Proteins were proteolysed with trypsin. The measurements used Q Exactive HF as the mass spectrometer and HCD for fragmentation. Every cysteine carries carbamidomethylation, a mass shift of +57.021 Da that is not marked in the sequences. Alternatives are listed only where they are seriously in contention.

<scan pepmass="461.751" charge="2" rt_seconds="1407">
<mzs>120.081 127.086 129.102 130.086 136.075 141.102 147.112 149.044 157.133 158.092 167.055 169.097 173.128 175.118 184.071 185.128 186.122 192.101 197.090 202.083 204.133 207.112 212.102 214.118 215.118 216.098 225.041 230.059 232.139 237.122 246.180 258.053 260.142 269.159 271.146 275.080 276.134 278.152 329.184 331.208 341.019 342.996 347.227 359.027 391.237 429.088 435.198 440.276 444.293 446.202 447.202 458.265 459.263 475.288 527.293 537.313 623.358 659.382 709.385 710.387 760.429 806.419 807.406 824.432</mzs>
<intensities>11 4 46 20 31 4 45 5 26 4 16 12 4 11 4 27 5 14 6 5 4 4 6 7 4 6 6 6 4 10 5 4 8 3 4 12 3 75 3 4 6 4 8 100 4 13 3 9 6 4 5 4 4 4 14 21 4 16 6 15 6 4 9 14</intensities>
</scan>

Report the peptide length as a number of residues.
8 residues.

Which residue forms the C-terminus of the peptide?
Lysine (K).

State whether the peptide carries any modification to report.
No modifications to list.

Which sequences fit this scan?
#1 VNSFQTVK 0.98

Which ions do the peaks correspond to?
120.08,F immonium
129.10,y1-H2O
130.09,y1-NH3
147.11,y1
186.12,a2
197.09,b2-NH3
214.12,b2
246.18,y2
347.23,y3
475.29,y4
709.39,y6